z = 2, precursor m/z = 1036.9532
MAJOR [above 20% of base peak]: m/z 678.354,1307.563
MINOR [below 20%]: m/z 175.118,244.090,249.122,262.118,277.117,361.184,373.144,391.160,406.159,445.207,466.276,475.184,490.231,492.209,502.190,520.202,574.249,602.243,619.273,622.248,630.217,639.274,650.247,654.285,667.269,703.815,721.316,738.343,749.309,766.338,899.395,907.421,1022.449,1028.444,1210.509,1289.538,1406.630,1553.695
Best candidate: FEENFVPGMDNDPDKYR
Assignment confidence: 99%
Mods: none | Formula: C91H129N23O31S | Calculated monoisotopic mass: 2071.8946 Da | Mass error: -1.3 ppm | Bonds covered: 11 of 16 | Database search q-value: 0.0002 | Precursor neutral mass: 2071.892 Da
Explained peaks: y1 175.118; int(EN) 244.090; a2 249.122; int(NF) 262.118; b2 277.117; int(NFV) 361.184; int(ENF) 391.160; b3 406.159; y3 466.276; int(ENFV) 490.231; a4 492.209; b4-H2O 502.190; b4 520.202; int(PGMDND) 630.217; a5 639.274; b5-NH3 650.247; y11^2+ 654.285; b5 667.269; y5 678.354; y12^2+ 703.815; a6 738.343; b6-NH3 749.309; b6 766.338; y7 907.421; y8 1022.449; precursor-NH3^2+ 1028.444; y10 1210.509; y11 1307.563; y12 1406.630; y13 1553.695

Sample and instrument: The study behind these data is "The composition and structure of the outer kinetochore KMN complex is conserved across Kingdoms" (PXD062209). The sample was sourced from Arabidopsis thaliana. Affinity purification coupled to mass spectrometry in Arabidopsis cell suspension cultures was used to define the composition of the outer kinetochore KMN complex in plants. DSN1, CSM1 (N- and C-terminal GSrhino fusions) and KNL1 (N-terminal fusion) served as baits, each purified in triplicate. Interactors were filtered against a large control AP-MS dataset of non-related baits. The sample: material: cell suspension culture; extract: GSrhino affinity purification, on-bead digest. Cleaved with trypsin. Instrument: Q Exactive.